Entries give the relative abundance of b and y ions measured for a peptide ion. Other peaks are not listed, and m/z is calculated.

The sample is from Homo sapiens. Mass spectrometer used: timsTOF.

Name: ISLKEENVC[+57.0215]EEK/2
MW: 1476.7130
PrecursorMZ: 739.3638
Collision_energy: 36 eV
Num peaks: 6
314.207 999 b3
778.340 500 y6
913.499 421 b8
1036.425 484 y8
1164.520 617 y9
1277.604 328 y10

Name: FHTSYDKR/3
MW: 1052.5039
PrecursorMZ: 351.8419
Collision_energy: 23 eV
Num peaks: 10
285.135 382 b2
303.214 238 y2
385.196 152 y6++
386.182 539 b3
418.241 250 y3
453.725 999 y7++
473.214 386 b4
581.304 523 y4
668.336 234 y5
769.384 226 y6

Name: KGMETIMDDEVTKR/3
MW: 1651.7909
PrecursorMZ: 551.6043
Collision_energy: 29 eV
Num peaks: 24
316.690 523 y5++
317.164 220 b3
374.203 535 y6++
404.262 743 y3
431.717 820 y7++
446.207 345 b4
453.707 785 b8++
497.237 868 y8++
503.330 648 y4
547.254 166 b5
632.373 482 y5
660.339 285 b6
668.824 428 y11++
675.799 470 b12++
747.400 184 y6
762.855 476 y13++
791.379 363 b7
862.427 672 y7
906.406 999 b8
993.467 690 y8
1021.433 434 b9
1106.551 280 y9
1150.475 220 b10
1207.599 172 y10

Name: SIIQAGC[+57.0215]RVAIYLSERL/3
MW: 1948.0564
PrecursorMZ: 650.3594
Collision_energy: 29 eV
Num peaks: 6
504.278 663 y4
617.362 504 y5
730.355 999 b7
754.406 700 y13++
874.977 439 y15++
931.519 504 y16++

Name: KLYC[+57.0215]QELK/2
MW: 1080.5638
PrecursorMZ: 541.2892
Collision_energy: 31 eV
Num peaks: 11
260.197 799 y2
389.239 999 y3
405.250 807 b3
517.298 272 y4
565.280 599 b4
677.329 296 y5
693.339 336 b5
822.381 599 b6
840.392 999 y6
935.466 775 b7
953.476 192 y7

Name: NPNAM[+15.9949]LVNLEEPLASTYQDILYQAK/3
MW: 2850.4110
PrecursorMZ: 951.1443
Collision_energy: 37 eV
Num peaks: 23
346.208 292 y3
489.766 999 y8++
509.272 652 y4
544.218 242 b5
621.822 726 y10++
622.356 453 y5
657.302 422 b6
700.856 794 y12++
756.371 782 b7
757.398 143 y13++
805.925 577 y14++
850.467 372 y7
870.446 502 y15++
978.525 502 y8
983.498 335 b9
1112.541 242 b10
1141.589 720 y9
1241.583 447 b11
1242.636 335 y10
1329.668 310 y11
1400.706 192 y12
1451.720 230 b13
1522.757 174 b14

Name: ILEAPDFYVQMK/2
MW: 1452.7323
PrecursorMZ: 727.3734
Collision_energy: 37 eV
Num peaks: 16
227.175 364 b2
356.218 747 b3
406.212 276 y3
427.255 875 b4
505.280 416 y4
668.344 380 y5
786.403 196 b7
815.412 775 y6
930.439 236 y7
949.467 212 b8
1027.492 999 y8
1048.535 264 b9
1098.529 975 y9
1176.594 256 b10
1227.571 340 y10
1340.656 172 y11

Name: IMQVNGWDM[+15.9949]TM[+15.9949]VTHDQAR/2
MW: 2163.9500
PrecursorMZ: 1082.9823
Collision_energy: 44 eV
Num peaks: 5
727.348 368 y6
829.403 999 b7
973.452 683 y8
1074.500 780 y9
1438.616 587 b12

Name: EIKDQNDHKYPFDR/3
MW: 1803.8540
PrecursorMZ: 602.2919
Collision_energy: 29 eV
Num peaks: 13
290.146 480 y2
534.267 253 y4
554.773 999 b9++
596.281 882 y9++
636.304 584 b10++
660.310 798 y10++
697.330 519 y5
717.823 707 y11++
728.357 551 b6
781.871 564 y12++
825.425 402 y6
843.384 337 b7
980.443 422 b8

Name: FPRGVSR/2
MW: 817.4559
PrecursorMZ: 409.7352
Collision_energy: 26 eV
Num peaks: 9
245.128 442 b2
361.219 406 y3
401.230 458 b3
418.241 593 y4
458.251 999 b4
557.319 307 b5
574.342 287 y5
644.352 307 b6
671.395 215 y6